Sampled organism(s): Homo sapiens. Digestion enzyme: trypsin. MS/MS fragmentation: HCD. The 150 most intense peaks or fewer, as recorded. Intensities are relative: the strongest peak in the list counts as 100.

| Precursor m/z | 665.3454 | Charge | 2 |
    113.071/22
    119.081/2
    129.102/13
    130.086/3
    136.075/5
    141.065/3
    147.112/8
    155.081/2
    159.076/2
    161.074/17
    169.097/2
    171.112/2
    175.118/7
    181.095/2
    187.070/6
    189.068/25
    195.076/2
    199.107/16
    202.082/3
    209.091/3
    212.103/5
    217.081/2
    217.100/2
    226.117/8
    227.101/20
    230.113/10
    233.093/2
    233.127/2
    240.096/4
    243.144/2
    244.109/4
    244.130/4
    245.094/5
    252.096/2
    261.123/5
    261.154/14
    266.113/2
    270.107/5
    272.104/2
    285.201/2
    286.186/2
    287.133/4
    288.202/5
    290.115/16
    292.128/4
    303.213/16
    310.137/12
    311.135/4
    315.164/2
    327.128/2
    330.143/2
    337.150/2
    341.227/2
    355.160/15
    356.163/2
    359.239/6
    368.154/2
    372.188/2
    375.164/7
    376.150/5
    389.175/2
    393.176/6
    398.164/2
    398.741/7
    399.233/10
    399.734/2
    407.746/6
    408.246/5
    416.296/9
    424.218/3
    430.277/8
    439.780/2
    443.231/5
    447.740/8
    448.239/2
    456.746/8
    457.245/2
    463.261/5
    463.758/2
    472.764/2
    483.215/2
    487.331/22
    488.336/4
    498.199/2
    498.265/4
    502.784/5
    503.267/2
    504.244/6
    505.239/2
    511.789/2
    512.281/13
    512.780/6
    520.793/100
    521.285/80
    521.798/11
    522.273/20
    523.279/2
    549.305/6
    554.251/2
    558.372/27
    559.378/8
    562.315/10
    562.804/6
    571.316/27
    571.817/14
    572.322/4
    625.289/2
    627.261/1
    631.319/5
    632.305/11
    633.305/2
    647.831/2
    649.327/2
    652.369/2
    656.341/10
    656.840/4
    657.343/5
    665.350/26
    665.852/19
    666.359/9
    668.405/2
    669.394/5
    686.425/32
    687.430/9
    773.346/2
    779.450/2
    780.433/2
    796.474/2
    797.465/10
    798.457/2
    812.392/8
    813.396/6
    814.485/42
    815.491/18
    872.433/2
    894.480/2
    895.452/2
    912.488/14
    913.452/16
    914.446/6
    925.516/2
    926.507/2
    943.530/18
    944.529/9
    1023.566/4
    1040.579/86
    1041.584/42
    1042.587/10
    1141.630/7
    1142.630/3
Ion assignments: 147.112 y(1) +K, 303.213 y(2) +R, 416.296 y(3) +I, 487.331 y(4) +A, 558.372 y(5) +A, 686.425 y(6) +Q, 814.485 y(7) +Q, 407.746 y(7)++, 943.530 y(8) +E, 1040.579 y(9) +P, 520.793 y(9)++, 1141.630 y(10) +T, 571.316 y(10)++, 189.068 b(2) +GM, 290.115 b(3) +T, 129.102 y(1)-H2O, 130.086 y(1)-NH3, 285.201 y(2)-H2O, 286.186 y(2)-NH3, 669.394 y(6)-NH3, 797.465 y(7)-NH3, 399.233 y(7)-NH3++, 925.516 y(8)-H2O, 926.507 y(8)-NH3, 463.261 y(8)-H2O++, 511.789 y(9)-H2O++, 512.281 y(9)-NH3++, 562.315 y(10)-H2O++, 562.804 y(10)-NH3++, 272.104 b(3)-H2O, 498.199 b(5)-H2O, 161.074 a(2), 656.341 precursor-H2O++, 665.350 precursor++, 171.112 TP-CO internal, 181.095 TP-H2O internal, 199.107 TP internal, 209.091 PE-H2O internal, 227.101 PE internal, 233.093 MT internal, 337.150 PEQ-H2O internal, 341.227 AIR internal, 355.160 PEQ internal, 483.215 PEQQ internal, 554.251 PEQQA internal, 625.289 PEQQAA internal, 356.163 PEQ internal 13C, 399.734 y(7)-NH3++ 13C, 408.246 y(7)++ 13C, 463.758 y(8)-H2O++ 13C, 488.336 y(4) 13C, 512.780 y(9)-NH3++ 13C, 559.378 y(5) 13C, 571.817 y(10)++ 13C, 572.322 y(10)++ 13C2, 656.840 precursor-H2O++ 13C, 657.343 precursor-H2O++ 13C2, 665.852 precursor++ 13C, 666.359 precursor++ 13C2, 687.430 y(6) 13C, 815.491 y(7) 13C, 944.529 y(8) 13C, 1041.584 y(9) 13C, 1042.587 y(9) 13C2, 1142.630 y(10) 13C
ID: GMTPEQQAAIRK (99%)
Mods: none; Intensity explained: 63%; Bonds covered: 10 of 11; Protein match: RIB43A-like with coiled-coils protein 1 (RIBC1, Q8N443); Protein positions: 276-287; Organism: Homo sapiens; Measured neutral mass: 1328.676 Da; Order not shown by the fragments: G1-M2